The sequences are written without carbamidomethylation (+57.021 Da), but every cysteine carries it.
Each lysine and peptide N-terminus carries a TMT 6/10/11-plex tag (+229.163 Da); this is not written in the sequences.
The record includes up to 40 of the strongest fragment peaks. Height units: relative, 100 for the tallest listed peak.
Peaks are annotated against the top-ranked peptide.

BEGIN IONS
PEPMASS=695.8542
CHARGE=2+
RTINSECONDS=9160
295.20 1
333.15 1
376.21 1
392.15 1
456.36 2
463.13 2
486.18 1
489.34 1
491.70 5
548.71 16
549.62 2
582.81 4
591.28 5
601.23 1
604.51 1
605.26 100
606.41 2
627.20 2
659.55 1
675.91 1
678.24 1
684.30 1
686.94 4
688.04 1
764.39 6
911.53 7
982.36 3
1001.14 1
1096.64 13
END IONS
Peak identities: 295.20 -> y2 +IY, 764.39 -> b4, 911.53 -> b5 +F, 982.36 -> b6 +A, 1096.64 -> b7 +N, 463.13 -> y4-NH3, 686.94 -> p-H2O(2+)
ID: WNAYFANIY [99%]
PTMs: only the fixed ones; Formula: C66[13C]4H92N13[15N]O16; Precursor error: +1.3 ppm; Intensity explained: 19%; Cleavages seen: 4 of 8; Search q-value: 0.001; Protein match: Transmembrane protein (PAPYR_3475, A0ABQ8UMN6); Organism: Paratrimastix pyriformis; Observed mass: 1389.694 Da; Residues the ladder does not order: W1-Y4, I8-Y9

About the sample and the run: Species sampled: Paratrimastix pyriformis. The sample: material: cells; tmt channels: differential centrifugation subcellular fractions (LOPIT). Digestion: trypsin. The fragmentation method was CID, and the measurements were made on Orbitrap Fusion. Fragments were measured at unit resolution, so match them within 0.5 m/z.